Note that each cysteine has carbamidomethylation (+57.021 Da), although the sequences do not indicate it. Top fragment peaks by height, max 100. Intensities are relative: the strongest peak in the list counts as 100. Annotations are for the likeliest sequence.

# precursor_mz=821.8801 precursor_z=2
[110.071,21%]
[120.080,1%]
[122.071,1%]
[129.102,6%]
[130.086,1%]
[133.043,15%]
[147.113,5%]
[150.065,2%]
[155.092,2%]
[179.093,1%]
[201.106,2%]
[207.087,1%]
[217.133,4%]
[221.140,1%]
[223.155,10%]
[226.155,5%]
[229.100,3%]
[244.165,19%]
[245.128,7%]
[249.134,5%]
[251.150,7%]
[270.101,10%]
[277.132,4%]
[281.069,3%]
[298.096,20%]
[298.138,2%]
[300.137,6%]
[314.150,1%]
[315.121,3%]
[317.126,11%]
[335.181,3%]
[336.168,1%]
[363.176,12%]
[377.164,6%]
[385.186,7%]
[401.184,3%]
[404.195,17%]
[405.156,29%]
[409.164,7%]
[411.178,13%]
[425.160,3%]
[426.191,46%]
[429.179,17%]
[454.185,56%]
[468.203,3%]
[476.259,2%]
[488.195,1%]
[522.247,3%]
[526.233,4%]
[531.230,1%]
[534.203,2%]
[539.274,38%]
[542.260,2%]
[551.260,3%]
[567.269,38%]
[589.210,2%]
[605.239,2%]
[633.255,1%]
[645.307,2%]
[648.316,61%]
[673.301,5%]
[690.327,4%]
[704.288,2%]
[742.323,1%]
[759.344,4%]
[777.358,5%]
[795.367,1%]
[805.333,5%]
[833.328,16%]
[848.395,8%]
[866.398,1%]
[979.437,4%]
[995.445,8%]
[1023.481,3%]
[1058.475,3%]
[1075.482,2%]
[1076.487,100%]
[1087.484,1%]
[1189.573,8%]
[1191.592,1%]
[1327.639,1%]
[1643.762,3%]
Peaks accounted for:
- y9, 1076.49
- y5, 648.32
- b4, 454.19
- a4, 426.19
- b5, 567.27
- a5, 539.27
- internal PFC, 405.16
- immonium H, 110.07
- internal CH, 298.10
- y2, 244.17
- internal PMAE, 429.18
- y3, 404.20
- immonium C(cam), 133.04
- internal CHI, 411.18
- b3, 317.13
- internal HI-CO, 223.16
- internal CH-CO, 270.10
- y7, 848.40
- b9, 995.45
- y10, 1189.57
- internal PF, 245.13
- internal HI, 251.15
- a2, 129.10
- internal PMA, 300.14
- y1, 147.11
- y6, 777.36
- internal PMAEPF, 673.30
- y2-H2O, 226.16
- y8, 979.44
- y6-H2O, 759.34
- internal PF-CO, 217.13
- internal PMAEP, 526.23
- y4, 551.26
- y9-H2O, 1058.48
- internal PM, 229.10
- internal AEP, 298.14
- internal PM-CO, 201.11
- internal EPFC, 534.20
- immonium F, 120.08
- y1-NH3, 130.09
- b8, 866.40
- b7, 795.37
What it could be:
#1 GVCHIPMAEPFCPK, confident, 99%
Modified residues: only the fixed ones; Elemental formula: C72H111N19O19S3; Monoisotopic mass: 1641.7466 Da; Mass error: -0.6 ppm; Cleavages seen: 11 of 13; Order not fixed by the main ion series: G1-C3

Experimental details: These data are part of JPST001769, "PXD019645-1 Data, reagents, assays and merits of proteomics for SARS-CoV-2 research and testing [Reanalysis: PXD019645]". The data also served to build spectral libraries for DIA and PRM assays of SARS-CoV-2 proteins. Enzyme: trypsin. Which instrument? Orbitrap Fusion Lumos.